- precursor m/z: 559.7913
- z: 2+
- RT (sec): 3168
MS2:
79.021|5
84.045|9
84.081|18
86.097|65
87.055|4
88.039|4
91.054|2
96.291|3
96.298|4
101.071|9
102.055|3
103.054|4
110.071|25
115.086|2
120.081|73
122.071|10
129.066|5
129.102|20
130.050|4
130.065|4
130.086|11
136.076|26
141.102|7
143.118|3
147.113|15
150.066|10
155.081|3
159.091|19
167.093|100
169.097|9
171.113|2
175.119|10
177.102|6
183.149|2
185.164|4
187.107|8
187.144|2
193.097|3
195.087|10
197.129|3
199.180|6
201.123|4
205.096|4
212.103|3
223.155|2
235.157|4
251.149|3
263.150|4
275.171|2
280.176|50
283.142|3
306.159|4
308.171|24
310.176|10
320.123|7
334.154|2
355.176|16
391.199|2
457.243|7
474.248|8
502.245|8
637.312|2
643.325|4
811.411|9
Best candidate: (cam)-HIPAWFYK
Probability: 0.75
Alternatives: H(cam)IPAWFYK [0.15]
Protein match: Cytoplasmic alpha-amylase (amyA, P26612)
Residues: 239-246
Species: Escherichia coli
Neutral mass: 1117.568 Da
Assignments (first sequence):
immonium K-NH3	84.081
immonium L/I	86.097
immonium H	110.071
immonium F	120.081
y1-H2O	129.102
y1-NH3	130.086
immonium Y	136.076
int PA-CO	141.102
y1	147.113
immonium W	159.091
a1	167.093
int PA	169.097
b1	195.087
a2	280.176
int WF-CO	306.159
b2	308.171
y2	310.176
int WF	334.154
int PAW	355.176
y3	457.243
int PAWF	502.245
y4	643.325
y6	811.411

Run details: organism=Escherichia coli. The protease used was trypsin. Acquisition: HCD on Q Exactive.